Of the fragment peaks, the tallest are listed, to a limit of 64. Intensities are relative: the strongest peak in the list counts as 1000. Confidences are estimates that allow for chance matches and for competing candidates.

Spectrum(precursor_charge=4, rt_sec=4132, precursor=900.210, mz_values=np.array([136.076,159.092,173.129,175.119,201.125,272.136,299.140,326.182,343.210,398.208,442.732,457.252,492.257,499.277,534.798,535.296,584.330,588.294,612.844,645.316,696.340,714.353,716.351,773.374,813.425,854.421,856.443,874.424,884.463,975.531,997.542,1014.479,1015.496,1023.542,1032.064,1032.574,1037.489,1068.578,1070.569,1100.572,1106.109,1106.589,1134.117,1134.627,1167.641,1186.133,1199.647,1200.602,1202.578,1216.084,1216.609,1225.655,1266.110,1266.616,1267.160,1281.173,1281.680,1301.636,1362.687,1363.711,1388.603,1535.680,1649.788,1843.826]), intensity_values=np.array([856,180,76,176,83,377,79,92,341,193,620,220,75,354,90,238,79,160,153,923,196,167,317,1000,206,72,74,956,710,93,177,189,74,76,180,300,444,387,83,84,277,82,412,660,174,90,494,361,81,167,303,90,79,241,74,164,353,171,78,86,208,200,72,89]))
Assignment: RN(deam)GQLGSVALAVGFSLALGHLFGMYYTGAGMNPAR
Match confidence: very likely, 90%
PTMs: deamidation on N2; Molecular formula: C161H249N45O45S2; Calculated monoisotopic mass: 3596.8021 Da; Source protein: Lens fiber major intrinsic protein (MIP, P30301); Protein's organism: Homo sapiens; Observed mass: 3596.811 Da
Labelled peaks:
* 175.119 = y1
* 343.210 = y3
* 457.252 = y4
* 588.294 = y5
* 645.316 = y6
* 716.351 = y7
* 773.374 = y8
* 874.424 = y9
* 1037.489 = y10
* 1388.603 = y13
* 1535.680 = y14
* 1216.084 = y23^2
* 272.136 = b2
* 714.353 = b7
* 813.425 = b8
* 884.463 = b9
* 442.732 = b9^2
* 997.542 = b10
* 499.277 = b10^2
* 1068.578 = b11
* 534.798 = b11^2
* 1167.641 = b12
* 584.330 = b12^2
* 612.844 = b13^2
* 975.531 = b20^2
* 1032.064 = b21^2
* 1134.117 = b23^2
* 1199.647 = b24^2
* 1281.173 = b25^2
* 1362.687 = b26^2
* 326.182 = y3-17
* 696.340 = b7-18
* 398.208 = b8-18^2
* 173.129 = int. SL-28
* 201.125 = int. SL
* 136.076 = imm. Y
* 1032.574 = b21^2 isotope
* 1134.627 = b23^2 isotope
* 1281.680 = b25^2 isotope

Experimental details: Organism(s): Homo sapiens. Sample details: material: lens fiber cells; extract: urea-insoluble fraction; lens region: inner nucleus. For digestion, trypsin was used. The instrument was Q Exactive, and the fragmentation method was HCD.